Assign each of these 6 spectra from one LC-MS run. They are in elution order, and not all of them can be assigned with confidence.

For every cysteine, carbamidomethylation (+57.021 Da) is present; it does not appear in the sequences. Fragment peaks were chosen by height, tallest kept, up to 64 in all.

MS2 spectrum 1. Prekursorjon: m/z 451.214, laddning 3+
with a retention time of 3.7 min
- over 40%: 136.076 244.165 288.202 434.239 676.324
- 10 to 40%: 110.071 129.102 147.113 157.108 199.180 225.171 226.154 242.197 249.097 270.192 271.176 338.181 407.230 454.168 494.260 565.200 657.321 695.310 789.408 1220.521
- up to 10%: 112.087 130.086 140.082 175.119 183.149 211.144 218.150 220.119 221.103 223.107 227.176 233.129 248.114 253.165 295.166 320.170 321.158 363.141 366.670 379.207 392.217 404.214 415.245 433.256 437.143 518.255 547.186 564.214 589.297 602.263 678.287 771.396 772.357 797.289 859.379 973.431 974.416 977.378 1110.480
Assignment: IQHNSDYSYPK 99%
Formula: C60H86N16O20
Share of listed intensity explained: 33%
Measured neutral mass: 1350.620 Da
Annotation:
147.11	y1
244.17	y2
407.23	y3
494.26	y4
657.32	y5
772.36	y6
859.38	y7
973.43	y8
1110.48	y9
379.21	b3
695.31	b6
129.10	y1-H2O
130.09	y1-NH3
226.15	y2-H2O
1220.52	y10-H2O
678.29	b6-NH3
454.17	internal-HNSD
110.07	immonium H
136.08	immonium Y

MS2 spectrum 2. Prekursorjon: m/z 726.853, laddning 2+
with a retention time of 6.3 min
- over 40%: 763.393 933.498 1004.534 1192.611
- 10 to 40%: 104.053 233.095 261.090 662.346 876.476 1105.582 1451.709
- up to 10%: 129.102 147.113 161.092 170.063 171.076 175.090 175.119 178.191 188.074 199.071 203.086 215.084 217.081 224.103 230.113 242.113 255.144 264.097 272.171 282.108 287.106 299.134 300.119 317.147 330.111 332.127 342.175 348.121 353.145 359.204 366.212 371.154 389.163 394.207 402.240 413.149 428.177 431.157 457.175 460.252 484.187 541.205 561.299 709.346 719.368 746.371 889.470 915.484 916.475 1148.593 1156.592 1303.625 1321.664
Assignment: MESTAGITTTTSPR 99%
Formula: C58H101N17O24S
Share of listed intensity explained: 82%
Measured neutral mass: 1451.691 Da
Annotation:
175.12	y1
272.17	y2
359.20	y3
460.25	y4
561.30	y5
662.35	y6
763.39	y7
876.48	y8
933.50	y9
1004.53	y10
1105.58	y11
1192.61	y12
1321.66	y13
261.09	b2
348.12	b3
255.14	y2-NH3
342.18	y3-NH3
746.37	y7-NH3
915.48	y9-H2O
916.48	y9-NH3
330.11	b3-H2O
431.16	b4-H2O
233.10	a2
199.07	internal-ES-H2O
217.08	internal-ES
230.11	internal-TAG
317.15	internal-STAG
389.16	internal-ESTA
104.05	immonium M

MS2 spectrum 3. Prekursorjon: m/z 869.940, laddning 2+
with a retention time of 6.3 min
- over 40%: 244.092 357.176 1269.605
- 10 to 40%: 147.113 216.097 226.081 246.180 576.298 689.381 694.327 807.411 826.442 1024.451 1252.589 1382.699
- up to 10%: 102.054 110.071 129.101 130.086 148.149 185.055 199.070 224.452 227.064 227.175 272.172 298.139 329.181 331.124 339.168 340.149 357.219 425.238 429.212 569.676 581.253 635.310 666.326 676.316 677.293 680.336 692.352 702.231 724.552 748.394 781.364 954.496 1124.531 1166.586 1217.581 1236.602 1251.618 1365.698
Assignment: NELLSNNQHLSNEVK 99%
Formula: C72H119N23O27
Share of listed intensity explained: 75%
Measured neutral mass: 1737.865 Da
Annotation:
147.11	y1
246.18	y2
576.30	y5
689.38	y6
826.44	y7
954.50	y8
1269.61	y11
635.31	y11++
1382.70	y12
748.39	y13++
244.09	b2
357.18	b3
129.10	y1-H2O
130.09	y1-NH3
1252.59	y11-NH3
226.08	b2-H2O
227.06	b2-NH3
339.17	b3-H2O
340.15	b3-NH3
216.10	a2
329.18	a3
227.18	internal-LL
331.12	internal-SNE
102.05	immonium E
110.07	immonium H

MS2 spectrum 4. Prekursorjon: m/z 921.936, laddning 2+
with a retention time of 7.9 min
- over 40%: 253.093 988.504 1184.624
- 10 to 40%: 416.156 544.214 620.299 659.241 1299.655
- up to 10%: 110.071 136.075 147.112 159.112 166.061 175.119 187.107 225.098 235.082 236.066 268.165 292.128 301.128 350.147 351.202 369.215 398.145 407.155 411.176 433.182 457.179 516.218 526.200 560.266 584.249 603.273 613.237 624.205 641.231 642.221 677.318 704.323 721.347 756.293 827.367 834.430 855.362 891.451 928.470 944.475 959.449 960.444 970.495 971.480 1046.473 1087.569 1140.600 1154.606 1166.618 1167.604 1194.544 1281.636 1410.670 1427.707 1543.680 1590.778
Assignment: DHYQDPVPGITPSSSSR 99%
Formula: C78H119N23O29
Share of listed intensity explained: 87%
Measured neutral mass: 1841.857 Da
Annotation:
175.12	y1
620.30	y6
721.35	y7
834.43	y8
891.45	y9
988.50	y10
1087.57	y11
1184.62	y12
1299.66	y13
1427.71	y14
1590.78	y15
253.09	b2
416.16	b3
544.21	b4
659.24	b5
756.29	b6
855.36	b7
704.32	b13++
603.27	y6-NH3
970.50	y10-H2O
971.48	y10-NH3
1166.62	y12-H2O
1167.60	y12-NH3
1281.64	y13-H2O
235.08	b2-H2O
398.15	b3-H2O
526.20	b4-H2O
641.23	b5-H2O
225.10	a2
516.22	a4
827.37	a7
268.17	internal-PGI
292.13	internal-YQ
301.13	internal-HY
351.20	internal-PVPG
369.22	internal-PGIT
407.16	internal-YQD
110.07	immonium H
136.08	immonium Y

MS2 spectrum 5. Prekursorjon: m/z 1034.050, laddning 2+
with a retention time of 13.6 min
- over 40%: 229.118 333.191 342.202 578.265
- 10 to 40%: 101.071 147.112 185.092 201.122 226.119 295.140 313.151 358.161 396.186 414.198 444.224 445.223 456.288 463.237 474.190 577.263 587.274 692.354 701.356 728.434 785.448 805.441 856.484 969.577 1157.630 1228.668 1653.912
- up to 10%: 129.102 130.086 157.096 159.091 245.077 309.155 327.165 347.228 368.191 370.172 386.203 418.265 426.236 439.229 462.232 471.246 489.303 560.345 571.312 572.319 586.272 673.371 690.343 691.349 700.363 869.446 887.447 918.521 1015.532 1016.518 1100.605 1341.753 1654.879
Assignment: SPQTPSQLAGMLAGPAAAASIK 99%
Formula: C89H151N25O29S
Share of listed intensity explained: 39%
Measured neutral mass: 2066.085 Da
Annotation:
147.11	y1
347.23	y3
418.27	y4
489.30	y5
560.35	y6
728.43	y8
785.45	y9
856.48	y10
969.58	y11
1100.61	y12
1157.63	y13
1228.67	y14
1341.75	y15
1653.91	y18
185.09	b2
313.15	b3
414.20	b4
129.10	y1-H2O
130.09	y1-NH3
295.14	b3-H2O
396.19	b4-H2O
157.10	a2
386.20	a4
226.12	internal-AGP
309.16	internal-PQT-H2O
327.17	internal-PQT
426.24	internal-PSQL
101.07	immonium Q

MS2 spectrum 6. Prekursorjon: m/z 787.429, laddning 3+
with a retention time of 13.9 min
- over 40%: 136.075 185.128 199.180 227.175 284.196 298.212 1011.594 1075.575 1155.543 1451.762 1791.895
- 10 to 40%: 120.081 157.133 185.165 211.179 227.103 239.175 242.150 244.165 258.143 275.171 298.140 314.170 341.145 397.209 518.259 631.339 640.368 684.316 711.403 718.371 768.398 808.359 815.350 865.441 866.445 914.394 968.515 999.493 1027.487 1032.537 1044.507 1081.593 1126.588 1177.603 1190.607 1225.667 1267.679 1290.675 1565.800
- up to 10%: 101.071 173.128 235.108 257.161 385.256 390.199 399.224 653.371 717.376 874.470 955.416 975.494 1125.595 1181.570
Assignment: LLALGTPENPSWLSIHLQDQK 50%; or LLALGTPENPSWLSLHLQDQK 50%
Mass alone cannot separate the I and L versions.
Measured neutral mass: 2359.265 Da
Annotation, taking the likeliest candidate:
275.17	y2
390.20	y3
518.26	y4
631.34	y5
768.40	y6
968.52	y8
1081.59	y9
1267.68	y10
1451.76	y12
1565.80	y13
1791.90	y15
975.49	y17++
227.18	b2
298.21	b3
257.16	y2-H2O
258.14	y2-NH3
717.38	y12-H2O++
1075.58	b11-H2O
199.18	a2
242.15	internal-ALG
341.15	internal-PEN
101.07	immonium Q

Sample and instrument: Peptides were generated by digestion with trypsin. MS/MS acquired on Orbitrap Fusion Lumos.